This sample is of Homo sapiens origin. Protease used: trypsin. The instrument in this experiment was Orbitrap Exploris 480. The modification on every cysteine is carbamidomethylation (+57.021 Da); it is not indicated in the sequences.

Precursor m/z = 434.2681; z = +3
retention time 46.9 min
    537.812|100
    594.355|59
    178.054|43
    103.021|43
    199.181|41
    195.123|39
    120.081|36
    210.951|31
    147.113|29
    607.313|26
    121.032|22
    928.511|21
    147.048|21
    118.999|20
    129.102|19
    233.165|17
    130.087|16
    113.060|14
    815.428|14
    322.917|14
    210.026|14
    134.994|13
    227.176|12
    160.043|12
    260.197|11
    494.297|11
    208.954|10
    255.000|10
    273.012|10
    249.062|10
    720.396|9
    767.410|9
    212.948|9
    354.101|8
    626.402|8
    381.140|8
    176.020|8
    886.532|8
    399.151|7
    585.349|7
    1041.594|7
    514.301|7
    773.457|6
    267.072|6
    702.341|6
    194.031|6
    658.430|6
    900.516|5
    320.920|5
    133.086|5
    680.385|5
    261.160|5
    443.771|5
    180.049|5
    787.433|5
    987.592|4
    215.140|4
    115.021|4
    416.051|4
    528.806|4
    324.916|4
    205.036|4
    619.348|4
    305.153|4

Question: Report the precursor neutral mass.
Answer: 1299.782 Da, i.e. (m/z − 1.00728) × 3.

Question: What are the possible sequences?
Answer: {"ILSTIDRELLK": "very high"}

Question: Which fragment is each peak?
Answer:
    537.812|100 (y9(2+))
    594.355|59 (y10(2+))
    178.054|43 (n/a)
    103.021|43 (n/a)
    199.181|41 (a2)
    195.123|39 (n/a)
    120.081|36 (n/a)
    210.951|31 (n/a)
    147.113|29 (y1)
    607.313|26 (n/a)
    121.032|22 (n/a)
    928.511|21 (b8)
    147.048|21 (n/a)
    118.999|20 (n/a)
    129.102|19 (y1-H2O)
    233.165|17 (n/a)
    130.087|16 (y1-NH3)
    113.060|14 (n/a)
    815.428|14 (n/a)
    322.917|14 (n/a)
    210.026|14 (n/a)
    134.994|13 (n/a)
    227.176|12 (b2)
    160.043|12 (n/a)
    260.197|11 (y2)
    494.297|11 (y8(2+))
    208.954|10 (n/a)
    255.000|10 (n/a)
    273.012|10 (n/a)
    249.062|10 (n/a)
    720.396|9 (n/a)
    767.410|9 (n/a)
    212.948|9 (n/a)
    354.101|8 (n/a)
    626.402|8 (n/a)
    381.140|8 (n/a)
    176.020|8 (n/a)
    886.532|8 (y7)
    399.151|7 (n/a)
    585.349|7 (y10-H2O(2+))
    1041.594|7 (b9)
    514.301|7 (n/a)
    773.457|6 (y6)
    267.072|6 (n/a)
    702.341|6 (n/a)
    194.031|6 (n/a)
    658.430|6 (y5)
    900.516|5 (a8)
    320.920|5 (n/a)
    133.086|5 (n/a)
    680.385|5 (n/a)
    261.160|5 (n/a)
    443.771|5 (y7(2+))
    180.049|5 (n/a)
    787.433|5 (n/a)
    987.592|4 (y8)
    215.140|4 (n/a)
    115.021|4 (n/a)
    416.051|4 (n/a)
    528.806|4 (y9-H2O(2+))
    324.916|4 (n/a)
    205.036|4 (n/a)
    619.348|4 (n/a)
    305.153|4 (n/a)

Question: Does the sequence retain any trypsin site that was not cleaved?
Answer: 1 (after R7).